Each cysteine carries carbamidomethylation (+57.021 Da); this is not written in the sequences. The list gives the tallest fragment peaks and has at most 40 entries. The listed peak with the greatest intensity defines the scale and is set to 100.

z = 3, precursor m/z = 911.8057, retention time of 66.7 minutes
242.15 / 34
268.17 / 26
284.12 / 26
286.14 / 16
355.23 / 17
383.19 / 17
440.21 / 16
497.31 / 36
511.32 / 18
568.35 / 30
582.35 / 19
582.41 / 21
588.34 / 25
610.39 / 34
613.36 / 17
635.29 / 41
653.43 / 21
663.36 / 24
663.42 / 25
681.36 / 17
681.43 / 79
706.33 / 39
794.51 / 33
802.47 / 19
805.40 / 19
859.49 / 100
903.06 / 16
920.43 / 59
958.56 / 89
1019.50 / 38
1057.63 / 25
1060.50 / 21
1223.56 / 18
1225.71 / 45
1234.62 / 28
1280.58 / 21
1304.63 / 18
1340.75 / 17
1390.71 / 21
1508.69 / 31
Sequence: LSGEALM[+15.9949]GDLGYGIDPAVVGTIAQEIK [0.90]
Modifications: oxidation on M7
Calculated monoisotopic mass: 2732.3942 Da
Error: +0.4 ppm
Bonds covered: 10 of 26
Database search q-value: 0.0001
Organism: Synechocystis sp.
Observed mass: 2732.395 Da
Residues the ladder does not order: L1-G11, P16-A17, T21-I22, A23-K27
Ions assigned:
268.17	int. PAV
284.12	int. DPA
286.14	int. GDL
383.19	int. GIDP
440.21	b5-18
588.34	y5
613.36	y12^2
802.47	y7
859.49	y8
958.56	y9
1057.63	y10
1060.50	b11
1223.56	b12
1225.71	y12
1280.58	b13
1340.75	y13
1508.69	b15

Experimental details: Source species: Synechocystis sp. PCC 6803 substr. GT-I. Sample details: strain: PCC 6803 substrain GT-I; material: cells; medium: BG-11; setting: turbidostat photobioreactor, artificial day-night light regime, 7% CO2. Proteins were subjected to digestion with trypsin. MS/MS on Q Exactive HF, fragmentation by HCD.